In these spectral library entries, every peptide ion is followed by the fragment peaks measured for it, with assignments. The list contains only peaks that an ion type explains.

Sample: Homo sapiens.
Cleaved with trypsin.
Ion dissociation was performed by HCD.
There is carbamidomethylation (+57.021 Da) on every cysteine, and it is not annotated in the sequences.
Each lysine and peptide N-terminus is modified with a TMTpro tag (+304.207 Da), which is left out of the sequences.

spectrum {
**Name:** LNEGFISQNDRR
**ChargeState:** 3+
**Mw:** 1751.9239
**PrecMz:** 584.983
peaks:
112.0870(0.14) [imm. R-NH3] 120.0807(1.00) [imm. F] 166.1136(0.97) [y2++] 175.1189(0.63) [y1]
314.1930(0.21) [y2-NH3] 331.2200(0.42) [y2] 418.2982(0.18) [b1] 445.1684(0.10) [int SQND]
532.3434(0.26) [b2] 546.7785(0.29) [y9++] 661.3828(0.13) [b3] 668.3222(0.12) [y11++]
671.3203(0.15) [y5-NH3] 718.4048(0.66) [b4] 758.3518(0.65) [y6-NH3] 775.3798(0.14) [y6]
837.4769(0.15) [a5] 865.4790(0.39) [b5] 871.4384(0.20) [y7-NH3] 1075.5302(0.14) [y9-NH3]
1204.5676(0.15) [y10-NH3] 1318.6143(0.12) [y11-NH3]
}
Confidence in the match: very high, 99%

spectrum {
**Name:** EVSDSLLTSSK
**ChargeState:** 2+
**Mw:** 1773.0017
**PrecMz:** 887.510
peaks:
305.2143(0.39) [tag ion] 406.2629(0.23) [a1] 434.2589(0.94) [b1] 451.3205(0.53) [y1]
505.3328(0.16) [a2] 533.3253(0.42) [b2] 538.3521(0.46) [y2] 620.3633(0.17) [b3]
625.3840(0.66) [y3] 726.4313(0.79) [y4] 735.3832(1.00) [b4] 804.4069(0.14) [b5-H2O]
822.4172(0.74) [b5] 839.5166(0.50) [y5] 907.5067(0.26) [a6] 917.4894(0.26) [b6-H2O]
935.5001(0.91) [b6] 1039.6326(0.50) [y7] 1048.5851(0.80) [b7] 1131.6178(0.18) [b8-H2O]
1149.6327(0.27) [b8] 1241.6998(0.21) [y9] 1340.7510(0.16) [y10]
}
Confidence in the match: very high, 99%

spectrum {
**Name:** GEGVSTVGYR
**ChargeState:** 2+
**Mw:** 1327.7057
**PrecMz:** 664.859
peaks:
112.0869(0.19) [imm. R-NH3] 136.0754(0.42) [imm. Y] 158.0921(0.31) [y1-NH3] 175.1187(1.00) [y1]
321.1545(0.20) [y2-NH3] 378.1762(0.32) [y3-NH3] 395.2018(0.18) [y3] 477.2441(0.16) [y4-NH3]
491.2798(0.20) [b2] 494.2711(0.22) [y4] 548.3011(0.36) [b3] 619.3737(0.17) [a4]
647.3683(0.40) [b4] 655.8531(0.15) [prec-H2O++] 682.3517(0.19) [y6] 716.3896(0.18) [b5-H2O]
734.4003(0.31) [b5] 817.4383(0.31) [b6-H2O] 835.4469(0.37) [b6] 838.4394(0.95) [y8]
934.5172(0.16) [b7] 991.5355(0.24) [b8]
}
Confidence in the match: very high, 99%

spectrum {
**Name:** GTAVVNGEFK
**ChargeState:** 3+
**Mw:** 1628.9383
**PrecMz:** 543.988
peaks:
120.0809(0.46) [imm. F] 144.0768(0.03) [int NG-CO] 159.0765(0.03) [int GE-CO] 172.0717(0.12) [int NG]
187.0715(0.04) [int GE] 214.1188(0.07) [int VN] 271.1405(0.05) [int VNG] 299.6989(0.04) [y2++]
301.1139(0.05) [int NGE] 305.2160(0.10) [tag ion] 362.2376(0.04) [b1] 445.2757(0.03) [b2-H2O]
451.3223(0.64) [y1] 463.2859(0.19) [b2] 506.3284(0.11) [a3] 516.3140(0.04) [b3-H2O]
534.3226(0.88) [b3] 598.3903(0.51) [y2] 605.3962(0.19) [a4] 633.3911(1.00) [b4]
704.4682(0.03) [a5] 727.4324(0.05) [y3] 732.4590(0.21) [b5] 784.4539(0.09) [y4]
881.4687(0.04) [y5-NH3] 898.4967(0.04) [y5]
}
Confidence in the match: very high, 99%